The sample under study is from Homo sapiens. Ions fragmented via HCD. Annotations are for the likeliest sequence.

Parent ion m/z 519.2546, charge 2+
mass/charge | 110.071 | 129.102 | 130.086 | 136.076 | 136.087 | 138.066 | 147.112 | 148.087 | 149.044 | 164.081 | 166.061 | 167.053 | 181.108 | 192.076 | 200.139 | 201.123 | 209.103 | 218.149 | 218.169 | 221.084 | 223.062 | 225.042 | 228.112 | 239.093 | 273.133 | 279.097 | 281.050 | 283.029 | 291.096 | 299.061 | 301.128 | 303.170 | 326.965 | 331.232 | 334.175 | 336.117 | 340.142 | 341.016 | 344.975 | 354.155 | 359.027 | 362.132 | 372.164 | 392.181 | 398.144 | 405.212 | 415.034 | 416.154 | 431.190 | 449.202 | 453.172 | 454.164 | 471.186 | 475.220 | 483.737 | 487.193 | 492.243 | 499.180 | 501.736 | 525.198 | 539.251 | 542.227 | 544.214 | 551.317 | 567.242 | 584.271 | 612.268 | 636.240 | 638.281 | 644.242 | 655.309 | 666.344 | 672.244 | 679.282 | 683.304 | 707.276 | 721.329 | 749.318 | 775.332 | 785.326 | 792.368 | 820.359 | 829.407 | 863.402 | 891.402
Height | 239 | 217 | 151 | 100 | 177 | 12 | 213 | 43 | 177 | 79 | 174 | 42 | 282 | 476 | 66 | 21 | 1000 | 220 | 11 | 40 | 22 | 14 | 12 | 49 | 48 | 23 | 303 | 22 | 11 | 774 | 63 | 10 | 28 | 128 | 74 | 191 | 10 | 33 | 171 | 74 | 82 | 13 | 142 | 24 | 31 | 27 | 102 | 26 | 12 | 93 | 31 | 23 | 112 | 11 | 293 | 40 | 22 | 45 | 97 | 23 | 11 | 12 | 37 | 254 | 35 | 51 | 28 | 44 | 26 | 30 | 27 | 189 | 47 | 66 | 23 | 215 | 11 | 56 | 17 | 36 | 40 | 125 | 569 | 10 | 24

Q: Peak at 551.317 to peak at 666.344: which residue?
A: The peaks are 115.027 apart, matching aspartate (D) with residue mass 115.027.

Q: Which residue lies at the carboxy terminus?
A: Lysine [K].

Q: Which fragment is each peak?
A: 147.112 (y1 +K) | 218.149 (y2 +A) | 331.232 (y3 +L) | 551.317 (y5 +GY) | 666.344 (y6 +D) | 829.407 (y7 +Y) | 483.737 (y8 2+ +H) | 209.103 (b2 +AH) | 372.164 (b3 +Y) | 487.193 (b4 +D) | 544.214 (b5 +G) | 707.276 (b6 +Y) | 820.359 (b7 +L) | 891.402 (b8 +A) | 129.102 (y1-H2O) | 130.086 (y1-NH3) | 200.139 (y2-H2O) | 201.123 (y2-NH3) | 475.220 (y8-NH3 2+) | 354.155 (b3-H2O) | 181.108 (a2) | 679.282 (a6) | 792.368 (a7) | 863.402 (a8) | 273.133 (int. HY-CO) | 279.097 (int. YD) | 301.128 (int. HY) | 334.175 (int. GYL) | 336.117 (int. YDG) | 405.212 (int. GYLA) | 416.154 (int. HYD) | 449.202 (int. DGYL) | 499.180 (int. YDGY) | 110.071 (immonium H) | 136.076 (immonium Y)

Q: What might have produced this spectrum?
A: AHYDGYLAK
Confidence in the match: near certain
Could also be: none

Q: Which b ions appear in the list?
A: b2, b3, b4, b5, b6, b7 and b8.

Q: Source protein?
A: Peptidyl-prolyl cis-trans isomerase FKBP7 (FKBP7, Q9Y680), residues 58 to 66.